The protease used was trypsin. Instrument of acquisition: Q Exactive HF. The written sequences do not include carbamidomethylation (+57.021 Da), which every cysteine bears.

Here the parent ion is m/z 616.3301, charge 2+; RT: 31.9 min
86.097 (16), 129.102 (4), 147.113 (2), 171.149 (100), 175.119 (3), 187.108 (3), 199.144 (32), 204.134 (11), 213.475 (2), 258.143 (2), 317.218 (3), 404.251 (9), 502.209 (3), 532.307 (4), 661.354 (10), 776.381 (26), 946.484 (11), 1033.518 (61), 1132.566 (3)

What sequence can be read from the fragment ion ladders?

Taking the precursor at m/z 616.3301 with its charge of 2+, we get a neutral mass of 1230.646 Da.

y-ion series, C-terminus onward, starting at 19.018 (water plus a proton):
y1 147.113: +128.095 = K
y2 204.134: +57.021 = G
y3 317.218: +113.084 = L/I
y4 404.251: +87.033 = S
y5 532.307: +128.056 = Q
y6 661.354: +129.047 = E
y7 776.381: +115.027 = D
y9 946.484: +170.103 = possibly A + V, or G + L/I (order not shown)
y10 1033.518: +87.034 = S
Delta (MH+ - last y): 198.13 = perhaps V + V

Together the steps give <198.13>S<170.103>DEQSLGK, with each open stretch written as its mass. Each L may be isoleucine.

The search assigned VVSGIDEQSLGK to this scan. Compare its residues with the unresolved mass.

Gap 198.13 -> VV (198.137)
Gap 170.103 -> GI (170.106)
Its calculated mass is 1230.646 Da, and the precursor gives 1230.646.

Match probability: 0.99
Matched peaks: {"171.149": "a2", "1033.518": "y10", "199.144": "b2", "776.381": "y7", "86.097": "imm L/I", "946.484": "y9", "204.134": "y2", "661.354": "y6", "404.251": "y4", "129.102": "y1-H2O", "532.307": "y5", "187.108": "y2-NH3", "317.218": "y3", "1132.566": "y11", "147.113": "y1", "258.143": "internal-SGI"}